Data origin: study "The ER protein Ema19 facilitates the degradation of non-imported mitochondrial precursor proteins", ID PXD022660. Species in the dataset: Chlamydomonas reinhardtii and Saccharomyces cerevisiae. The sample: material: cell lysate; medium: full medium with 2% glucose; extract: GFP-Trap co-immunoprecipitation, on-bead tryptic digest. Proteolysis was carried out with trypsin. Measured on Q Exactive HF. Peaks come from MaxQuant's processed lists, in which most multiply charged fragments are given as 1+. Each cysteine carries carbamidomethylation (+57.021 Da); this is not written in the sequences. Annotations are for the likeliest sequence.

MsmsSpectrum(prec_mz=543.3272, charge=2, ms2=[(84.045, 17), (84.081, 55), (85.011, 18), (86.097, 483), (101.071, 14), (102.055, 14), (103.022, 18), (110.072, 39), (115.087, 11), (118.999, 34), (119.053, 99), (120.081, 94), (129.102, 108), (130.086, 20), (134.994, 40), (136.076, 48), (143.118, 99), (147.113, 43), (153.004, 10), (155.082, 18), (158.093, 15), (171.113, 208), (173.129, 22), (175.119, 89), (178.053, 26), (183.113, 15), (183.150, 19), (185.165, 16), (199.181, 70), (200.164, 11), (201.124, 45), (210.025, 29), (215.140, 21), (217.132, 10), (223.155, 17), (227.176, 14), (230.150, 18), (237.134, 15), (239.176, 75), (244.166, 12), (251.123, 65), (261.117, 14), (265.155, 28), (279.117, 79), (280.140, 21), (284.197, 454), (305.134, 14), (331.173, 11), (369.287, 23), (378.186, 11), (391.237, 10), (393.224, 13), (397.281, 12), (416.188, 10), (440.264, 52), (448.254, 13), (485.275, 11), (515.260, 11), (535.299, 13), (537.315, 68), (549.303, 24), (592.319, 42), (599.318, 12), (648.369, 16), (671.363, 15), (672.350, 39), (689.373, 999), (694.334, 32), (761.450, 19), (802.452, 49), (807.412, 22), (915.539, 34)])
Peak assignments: 175.119 -> y1, 535.299 -> y5, 592.319 -> y6, 689.373 -> y7, 802.452 -> y8, 915.539 -> y9, 171.113 -> b2, 284.197 -> b3, 397.281 -> b4, 158.093 -> y1-NH3, 672.350 -> y7-NH3, 143.118 -> a2, 369.287 -> a4, 155.082 -> internal PG, 199.181 -> internal IL-CO, 227.176 -> internal IL, 515.260 -> internal PGGFGV, 86.097 -> imm L/I, 120.081 -> imm F
First choice: GILIPGGFGVR - 99%
Error: +0.5 ppm | Explained intensity: 65% | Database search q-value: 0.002 | Protein match: CTP synthase 1 (URA7, P28274) | Organism: Saccharomyces cerevisiae | Peptide ends: one end was not made by the enzyme | Residues the ladder does not order: G1-I2, G7-V10